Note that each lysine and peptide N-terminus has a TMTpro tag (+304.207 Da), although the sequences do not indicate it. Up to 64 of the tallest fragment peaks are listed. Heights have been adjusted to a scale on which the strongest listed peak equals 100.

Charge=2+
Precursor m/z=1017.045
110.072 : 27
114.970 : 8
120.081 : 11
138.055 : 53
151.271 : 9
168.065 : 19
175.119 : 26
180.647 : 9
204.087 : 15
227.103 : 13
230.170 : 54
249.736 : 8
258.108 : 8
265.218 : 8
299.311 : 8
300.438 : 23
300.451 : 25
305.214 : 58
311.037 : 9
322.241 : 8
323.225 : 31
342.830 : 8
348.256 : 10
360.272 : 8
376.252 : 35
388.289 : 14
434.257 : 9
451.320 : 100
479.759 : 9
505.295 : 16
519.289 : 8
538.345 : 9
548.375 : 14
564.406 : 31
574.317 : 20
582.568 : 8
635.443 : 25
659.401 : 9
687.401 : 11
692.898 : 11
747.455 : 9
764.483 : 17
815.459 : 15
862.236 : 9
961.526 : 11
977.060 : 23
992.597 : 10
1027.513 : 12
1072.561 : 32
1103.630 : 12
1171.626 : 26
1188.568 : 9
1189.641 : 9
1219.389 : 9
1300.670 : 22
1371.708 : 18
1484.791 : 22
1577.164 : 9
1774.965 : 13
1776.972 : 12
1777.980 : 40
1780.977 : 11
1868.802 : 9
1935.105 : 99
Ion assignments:
mz,ion
451.320,y1 +K
564.406,y2 +L
635.443,y3 +A
764.483,y4 +E
992.597,y6 +EV
376.252,b1 +A
505.295,b2 +E
747.455,y4-NH3
1103.630,y7-NH3
574.317,b3-H3PO4
687.401,b4-H3PO4
815.459,b5-H3PO4
1072.561,b7-H3PO4
1171.626,b8-H3PO4
1300.670,b9-H3PO4
1371.708,b10-H3PO4
1484.791,b11-H3PO4
348.256,a1
305.214,tag ion
Interpretation: AES(ph)LQQEVEALK, almost certain, 99%
Mods: phosphorylation on S3
Explained intensity: 39%
Cleavages seen: 7 of 11
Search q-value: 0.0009
Protein: Dynactin subunit 1 (DCTN1, Q14203)
Protein's organism: Homo sapiens
Observed mass: 2032.075 Da
Order not fixed by the main ion series: S3-Q6, E7-V8

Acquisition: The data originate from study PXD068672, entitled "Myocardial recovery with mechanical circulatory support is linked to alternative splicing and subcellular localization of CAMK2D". Sample organism: Homo sapiens. enzyme=trypsin. Tandem mass spectra were obtained on Q Exactive HF-X. Where isotope peaks gave a fragment's charge, it was converted to its singly charged m/z.